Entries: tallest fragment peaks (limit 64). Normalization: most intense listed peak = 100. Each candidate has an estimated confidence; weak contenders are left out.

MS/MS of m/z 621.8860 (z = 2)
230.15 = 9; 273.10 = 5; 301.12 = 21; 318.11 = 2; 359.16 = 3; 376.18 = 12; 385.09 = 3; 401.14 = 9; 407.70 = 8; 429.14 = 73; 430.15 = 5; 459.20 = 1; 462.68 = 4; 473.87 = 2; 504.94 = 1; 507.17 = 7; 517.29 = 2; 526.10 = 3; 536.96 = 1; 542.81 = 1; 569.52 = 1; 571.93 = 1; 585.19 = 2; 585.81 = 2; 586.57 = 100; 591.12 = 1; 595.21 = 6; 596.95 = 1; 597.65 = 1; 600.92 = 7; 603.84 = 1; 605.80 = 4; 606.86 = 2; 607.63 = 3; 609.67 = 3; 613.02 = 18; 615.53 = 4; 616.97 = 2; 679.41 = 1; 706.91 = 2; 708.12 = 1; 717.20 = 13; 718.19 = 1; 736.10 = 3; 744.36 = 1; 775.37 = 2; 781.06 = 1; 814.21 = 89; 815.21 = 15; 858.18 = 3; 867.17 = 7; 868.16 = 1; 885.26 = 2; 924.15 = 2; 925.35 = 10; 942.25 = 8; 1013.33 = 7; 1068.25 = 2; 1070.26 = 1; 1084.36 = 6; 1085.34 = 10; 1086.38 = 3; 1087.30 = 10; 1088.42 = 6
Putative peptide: [TMT6plex]-AQPPLMK[TMT6plex]
Match probability: 0.85
Modifications: a TMT 6/10/11-plex tag on the N-terminus and a TMT 6/10/11-plex tag on K7
Molecular formula: C51[13C]8H101N11[15N]2O13S
Precursor mass error: +0.2 ppm
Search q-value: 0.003
Order not fixed by the main ion series: P4-L5
Annotation: a1 273.10, b1 301.12, y1 376.18, a2 401.14, y5++ 407.70, b2 429.14, b2 isotope 430.15, y2 507.17, b3 526.10, a4 595.21, prec-H2O++ 613.02, y4 717.20, b5 736.10, y5 814.21, y5 isotope 815.21, b6 867.17, b6 isotope 868.16, y6-NH3 925.35, y6 942.25

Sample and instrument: The biological material was derived from Mus musculus. The proteins were cleaved with trypsin. Tandem mass spectra were obtained by CID. The fragment scans are low resolution (about ±0.5 m/z).